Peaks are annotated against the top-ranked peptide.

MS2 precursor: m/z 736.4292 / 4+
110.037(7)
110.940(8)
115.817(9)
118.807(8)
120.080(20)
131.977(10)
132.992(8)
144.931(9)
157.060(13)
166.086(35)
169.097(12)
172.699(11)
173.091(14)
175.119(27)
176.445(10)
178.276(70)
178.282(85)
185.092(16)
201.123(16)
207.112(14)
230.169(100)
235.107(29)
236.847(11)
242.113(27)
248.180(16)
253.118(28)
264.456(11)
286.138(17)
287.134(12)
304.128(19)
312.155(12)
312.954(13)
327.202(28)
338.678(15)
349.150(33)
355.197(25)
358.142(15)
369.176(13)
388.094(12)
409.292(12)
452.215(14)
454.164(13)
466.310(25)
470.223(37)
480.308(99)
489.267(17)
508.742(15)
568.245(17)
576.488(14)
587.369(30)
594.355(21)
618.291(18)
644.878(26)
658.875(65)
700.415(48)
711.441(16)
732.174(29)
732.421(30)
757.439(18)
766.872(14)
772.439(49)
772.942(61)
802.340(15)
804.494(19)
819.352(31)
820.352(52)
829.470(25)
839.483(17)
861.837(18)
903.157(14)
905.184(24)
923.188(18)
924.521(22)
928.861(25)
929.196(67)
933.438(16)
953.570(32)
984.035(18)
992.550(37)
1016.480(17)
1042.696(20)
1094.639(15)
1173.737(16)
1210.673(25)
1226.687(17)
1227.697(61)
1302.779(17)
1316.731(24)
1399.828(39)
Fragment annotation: 175.119 [y1]; 230.169 [whole tag]; 358.142 [internal PME]; 480.308 [b4²⁺]; 489.267 [b2]; 587.369 [y8²⁺]; 594.355 [b6²⁺]; 658.875 [b7²⁺]; 700.415 [y10²⁺]; 732.174 [p-NH3⁴⁺]; 732.421 [p-NH3⁴⁺ 13C]; 757.439 [y11²⁺]; 772.439 [b9²⁺]; 772.942 [b9²⁺ 13C]; 984.035 [y15-NH3²⁺]; 992.550 [y15²⁺]; 1042.696 [y7]; 1173.737 [y8]; 1302.779 [y9]; 1399.828 [y10]
Hits:
1. (tmt)-MQLK(tmt)PMEINPEMLNK(tmt)VLAR, confident, 99%
Modified residues: a TMT 6/10/11-plex tag on the N-terminus, a TMT 6/10/11-plex tag on K4 and a TMT 6/10/11-plex tag on K15 | Matched intensity: 34% | Bond coverage: 10 of 18 | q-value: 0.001 | Measured neutral mass: 2941.688 Da | Order not fixed by the main ion series: M1-Q2, L3-K4, P5-M6, L13-A18

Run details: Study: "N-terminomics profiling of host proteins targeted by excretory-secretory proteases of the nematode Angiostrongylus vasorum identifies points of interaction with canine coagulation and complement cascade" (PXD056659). The study covers Canis lupus familiaris and Angiostrongylus vasorum. Recorded for this sample: material: serum; health: healthy; tmt channels: Angiostrongylus vasorum ESP-treated and PBS control, 5 dogs each; extract: post-polymer N-terminal peptides (TAILS). The peptides come from proteins digested with trypsin. The fragmentation method was HCD, and the measurements were made on Orbitrap Fusion Lumos.